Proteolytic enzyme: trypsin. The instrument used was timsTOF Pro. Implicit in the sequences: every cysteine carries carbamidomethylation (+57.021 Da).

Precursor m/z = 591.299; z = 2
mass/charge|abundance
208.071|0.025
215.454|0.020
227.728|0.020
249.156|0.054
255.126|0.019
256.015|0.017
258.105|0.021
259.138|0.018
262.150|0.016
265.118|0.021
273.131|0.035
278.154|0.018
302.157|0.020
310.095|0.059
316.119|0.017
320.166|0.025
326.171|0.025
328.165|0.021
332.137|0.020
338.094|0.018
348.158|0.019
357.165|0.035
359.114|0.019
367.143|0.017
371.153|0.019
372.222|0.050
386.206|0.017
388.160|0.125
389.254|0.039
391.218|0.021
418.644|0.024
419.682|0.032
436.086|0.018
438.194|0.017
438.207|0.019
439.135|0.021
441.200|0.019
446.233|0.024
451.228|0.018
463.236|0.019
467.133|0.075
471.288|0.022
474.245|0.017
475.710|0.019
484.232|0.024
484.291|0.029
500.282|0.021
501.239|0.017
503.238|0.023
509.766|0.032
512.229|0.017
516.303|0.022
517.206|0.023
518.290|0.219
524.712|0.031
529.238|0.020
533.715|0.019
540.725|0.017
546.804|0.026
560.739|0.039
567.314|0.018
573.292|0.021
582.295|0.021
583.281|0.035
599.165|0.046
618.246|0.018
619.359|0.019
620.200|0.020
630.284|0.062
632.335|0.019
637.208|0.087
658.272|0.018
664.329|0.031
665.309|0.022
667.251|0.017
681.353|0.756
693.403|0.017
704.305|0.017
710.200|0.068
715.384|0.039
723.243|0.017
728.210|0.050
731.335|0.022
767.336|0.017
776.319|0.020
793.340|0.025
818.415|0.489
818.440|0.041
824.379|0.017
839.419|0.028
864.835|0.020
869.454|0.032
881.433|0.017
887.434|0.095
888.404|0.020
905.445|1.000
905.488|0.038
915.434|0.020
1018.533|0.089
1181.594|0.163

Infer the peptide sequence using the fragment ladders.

The neutral mass of the precursor (m/z 591.299, 2+) is 1180.583 Da.

From a start of water plus a proton (19.018), the y ions read from the C-terminal end:
y? 389.254: +370.236 = unidentified residues
y? 518.290: +129.036 = E
y? 681.353: +163.063 = Y
y? 818.415: +137.062 = H
y? 905.445: +87.030 = S
y? 1018.533: +113.088 = L/I
Spacing between the final y ion and MH+: 163.06 = Y

b ladder as read from the N-terminus, with a proton (1.007) as the base:
b? 501.239: +500.232 = unidentified residues
b? 793.340: +292.101 = maybe E + Y; order not shown
Gap from the last b ion to MH+ - H2O: 370.24 = unidentified residues

Partial sequence: YLSHYE{370.236}. Read L as L or I.

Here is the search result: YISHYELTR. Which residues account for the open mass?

370.236: LTR, 370.233 by calculation
Peptide mass: 1180.588 Da (calculated).

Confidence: 99%
Labelled peaks: {"389.25": "y3", "518.29": "y4", "681.35": "y5", "818.42": "y6", "905.45": "y7", "1018.53": "y8", "509.77": "y8²⁺", "501.24": "b4", "793.34": "b6", "259.14": "y2-NH3", "372.22": "y3-NH3", "500.28": "y4-H2O", "664.33": "y5-NH3", "887.43": "y7-H2O", "888.40": "y7-NH3", "249.16": "a2", "582.30": "parent-H2O²⁺", "1181.59": "parent", "388.16": "int(SHY)"}